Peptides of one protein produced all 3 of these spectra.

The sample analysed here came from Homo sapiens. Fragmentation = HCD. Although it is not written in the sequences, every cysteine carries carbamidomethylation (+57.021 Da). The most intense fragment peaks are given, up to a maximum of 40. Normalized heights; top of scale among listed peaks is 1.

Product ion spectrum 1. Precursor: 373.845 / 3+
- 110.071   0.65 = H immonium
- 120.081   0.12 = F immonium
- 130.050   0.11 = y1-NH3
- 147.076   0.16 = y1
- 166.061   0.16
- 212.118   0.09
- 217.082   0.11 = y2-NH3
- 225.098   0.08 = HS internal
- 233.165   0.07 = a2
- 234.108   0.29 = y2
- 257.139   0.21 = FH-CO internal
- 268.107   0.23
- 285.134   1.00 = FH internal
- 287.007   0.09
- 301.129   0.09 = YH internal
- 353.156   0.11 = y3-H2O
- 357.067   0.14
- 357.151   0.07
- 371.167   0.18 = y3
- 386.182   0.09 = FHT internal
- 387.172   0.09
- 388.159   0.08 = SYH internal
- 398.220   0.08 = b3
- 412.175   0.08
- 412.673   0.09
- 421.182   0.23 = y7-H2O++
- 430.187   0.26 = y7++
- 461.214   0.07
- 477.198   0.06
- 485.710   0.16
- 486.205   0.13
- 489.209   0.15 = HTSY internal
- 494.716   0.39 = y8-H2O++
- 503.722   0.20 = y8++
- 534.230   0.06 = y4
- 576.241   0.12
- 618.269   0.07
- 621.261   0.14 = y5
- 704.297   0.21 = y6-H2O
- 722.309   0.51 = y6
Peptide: LFHTSYHSQ, 99%

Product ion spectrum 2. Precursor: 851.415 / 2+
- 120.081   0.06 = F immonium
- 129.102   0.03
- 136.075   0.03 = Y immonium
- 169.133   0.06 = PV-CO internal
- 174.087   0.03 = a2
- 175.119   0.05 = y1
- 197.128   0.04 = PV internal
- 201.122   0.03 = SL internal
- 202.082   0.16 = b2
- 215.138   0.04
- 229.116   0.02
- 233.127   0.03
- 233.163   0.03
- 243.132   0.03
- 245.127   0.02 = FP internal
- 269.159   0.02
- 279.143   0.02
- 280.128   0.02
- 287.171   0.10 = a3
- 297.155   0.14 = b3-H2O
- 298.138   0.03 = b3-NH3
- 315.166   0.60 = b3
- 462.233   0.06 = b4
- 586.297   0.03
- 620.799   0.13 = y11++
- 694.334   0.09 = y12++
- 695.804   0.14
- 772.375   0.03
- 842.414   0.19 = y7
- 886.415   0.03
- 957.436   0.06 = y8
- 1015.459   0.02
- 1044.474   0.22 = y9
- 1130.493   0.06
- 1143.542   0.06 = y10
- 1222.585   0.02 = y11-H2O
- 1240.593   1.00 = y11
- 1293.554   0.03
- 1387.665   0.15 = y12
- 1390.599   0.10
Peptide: NSLFPVSDGSNYFVR, 99%

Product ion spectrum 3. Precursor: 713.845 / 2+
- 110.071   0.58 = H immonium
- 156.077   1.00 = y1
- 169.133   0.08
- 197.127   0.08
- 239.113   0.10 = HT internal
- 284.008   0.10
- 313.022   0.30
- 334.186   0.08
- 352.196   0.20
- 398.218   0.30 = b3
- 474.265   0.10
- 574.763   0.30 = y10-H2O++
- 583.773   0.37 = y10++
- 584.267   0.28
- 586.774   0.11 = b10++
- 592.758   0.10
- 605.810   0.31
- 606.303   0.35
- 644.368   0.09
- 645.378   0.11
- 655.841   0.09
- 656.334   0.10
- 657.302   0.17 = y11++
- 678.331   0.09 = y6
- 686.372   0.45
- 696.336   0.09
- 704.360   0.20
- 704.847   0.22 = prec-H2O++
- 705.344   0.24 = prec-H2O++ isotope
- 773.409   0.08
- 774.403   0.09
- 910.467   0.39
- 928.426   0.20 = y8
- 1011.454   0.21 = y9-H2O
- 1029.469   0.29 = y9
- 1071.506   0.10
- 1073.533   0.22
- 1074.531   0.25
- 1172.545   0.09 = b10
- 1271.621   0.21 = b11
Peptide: LFHTSYHSQAVH, 99%

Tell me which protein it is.
GPI-anchor transamidase component PIGT (PIGT, Q969N2).

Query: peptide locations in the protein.
LFHTSYHSQ (210-218), LFHTSYHSQAVH (210-221), NSLFPVSDGSNYFVR (493-507).

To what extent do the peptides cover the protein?
The covered part amounts to 27 of 578 residues (5%).